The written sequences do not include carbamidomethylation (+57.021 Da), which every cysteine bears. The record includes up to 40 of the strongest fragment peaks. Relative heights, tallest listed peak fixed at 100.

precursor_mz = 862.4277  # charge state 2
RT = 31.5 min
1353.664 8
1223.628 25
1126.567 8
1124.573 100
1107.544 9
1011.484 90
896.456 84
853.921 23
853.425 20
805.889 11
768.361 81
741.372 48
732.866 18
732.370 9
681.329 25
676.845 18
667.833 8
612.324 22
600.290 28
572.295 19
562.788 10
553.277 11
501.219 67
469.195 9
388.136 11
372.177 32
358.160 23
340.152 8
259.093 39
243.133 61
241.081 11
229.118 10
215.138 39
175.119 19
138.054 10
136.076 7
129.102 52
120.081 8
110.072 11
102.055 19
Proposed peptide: LEEEVLDKSQTNYR (0.99)
Modifications: none
Explained intensity: 89%
Source protein: EF-hand domain-containing family member C2 (EFHC2, Q5JST6)
Identified fragments:
1353.664 8 none
1223.628 25 y10
1126.567 8 none
1124.573 100 y9
1107.544 9 y9-17
1011.484 90 y8
896.456 84 y7
853.921 23 p-17(2+)
853.425 20 p-18(2+)
805.889 11 y13(2+)
768.361 81 y6
741.372 48 y12(2+)
732.866 18 none
732.370 9 y12-18(2+)
681.329 25 y5
676.845 18 y11(2+)
667.833 8 y11-18(2+)
612.324 22 y10(2+)
600.290 28 b5
572.295 19 a5
562.788 10 y9(2+)
553.277 11 y4
501.219 67 b4
469.195 9 none
388.136 11 int. EEE
372.177 32 b3
358.160 23 int. EEV
340.152 8 int. EEV-18
259.093 39 int. EE
243.133 61 b2
241.081 11 int. EE-18
229.118 10 int. EV
215.138 39 a2
175.119 19 y1
138.054 10 none
136.076 7 imm Y
129.102 52 none
120.081 8 none
110.072 11 none
102.055 19 imm E

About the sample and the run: Sample source (organism): Homo sapiens. Experimental condition: material: ejaculated spermatozoa. Fragmentation = HCD.